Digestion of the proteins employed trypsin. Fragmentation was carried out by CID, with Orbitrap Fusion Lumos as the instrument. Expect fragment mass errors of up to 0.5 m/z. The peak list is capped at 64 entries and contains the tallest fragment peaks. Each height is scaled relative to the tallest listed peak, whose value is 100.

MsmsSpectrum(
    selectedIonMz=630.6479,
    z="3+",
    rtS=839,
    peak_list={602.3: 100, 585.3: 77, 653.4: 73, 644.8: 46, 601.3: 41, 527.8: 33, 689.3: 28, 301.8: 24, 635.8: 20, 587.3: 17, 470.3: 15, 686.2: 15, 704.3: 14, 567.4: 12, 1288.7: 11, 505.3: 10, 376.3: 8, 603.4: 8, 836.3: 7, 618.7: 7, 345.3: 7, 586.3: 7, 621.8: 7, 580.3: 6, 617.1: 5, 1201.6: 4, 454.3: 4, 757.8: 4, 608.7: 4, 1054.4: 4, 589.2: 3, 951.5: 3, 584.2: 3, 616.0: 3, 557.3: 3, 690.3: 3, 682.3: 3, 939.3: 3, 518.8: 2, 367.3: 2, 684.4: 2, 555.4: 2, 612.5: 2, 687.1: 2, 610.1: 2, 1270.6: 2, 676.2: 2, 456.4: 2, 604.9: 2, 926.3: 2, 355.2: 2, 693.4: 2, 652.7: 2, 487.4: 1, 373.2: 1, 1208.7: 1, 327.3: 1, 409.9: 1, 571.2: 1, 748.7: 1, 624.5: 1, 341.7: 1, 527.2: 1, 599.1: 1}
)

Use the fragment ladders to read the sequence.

The precursor ion at m/z 630.6479 carries charge 3+, so its neutral mass is 1888.922 Da.

y ladder, read from the C-terminal end, beginning with water plus a proton (19.018):
y1 376.3: +357.3 = K(+229.16)
y2 505.3: +129.0 = E
y3 602.3: +97.0 = P
y4 689.3: +87.0 = S
y5 836.3: +147.0 = F
y6 951.5: +115.2 = D
Last y ion to MH+: 938.4 = unidentified residues

b series, read from the N-terminus, beginning at a proton (1.007):
b1 367.3: +366.3 = H with the terminal +229.16
b2 454.3: +87.0 = S
b3 585.3: +131.0 = M
b4 682.3: +97.0 = P
b6 939.3: +257.0 = possibly A + W, or C(+57.02) + P, or E + Q, or R + T (order not shown)
b7 1054.4: +115.1 = D
b8 1201.6: +147.2 = F
b9 1288.7: +87.1 = S
Going from the last b ion to the whole peptide (MH+ minus water): 583.2 = unidentified residues

So far the sequence reads [TMT6plex]-HSMP[gap 257.0]DFSPEK[TMT6plex], with masses in place of the unread parts.

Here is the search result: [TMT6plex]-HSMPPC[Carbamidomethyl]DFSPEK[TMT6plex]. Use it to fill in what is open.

257.0 Da is PC[Carbamidomethyl], whose residues add up to 257.083.
Whole peptide: calculated 1888.922 Da, measured 1888.922.

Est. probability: 0.99
Peaks accounted for: 301.8 [y3++], 345.3 [y4++], 367.3 [b1], 376.3 [y1], 454.3 [b2], 470.3 [b6++], 505.3 [y2], 518.8 [b7-H2O++], 527.8 [b7++], 557.3 [a3], 567.4 [b3-H2O], 585.3 [b3], 586.3 [b3 isotope], 601.3 [b8++], 602.3 [y3], 603.4 [y3 isotope], 635.8 [b9-H2O++], 644.8 [b9++], 653.4 [y9++], 682.3 [b4], 684.4 [b10-H2O++], 689.3 [y4], 690.3 [y4 isotope], 757.8 [b11++], 836.3 [y5], 939.3 [b6], 951.5 [y6], 1054.4 [b7], 1201.6 [b8], 1288.7 [b9]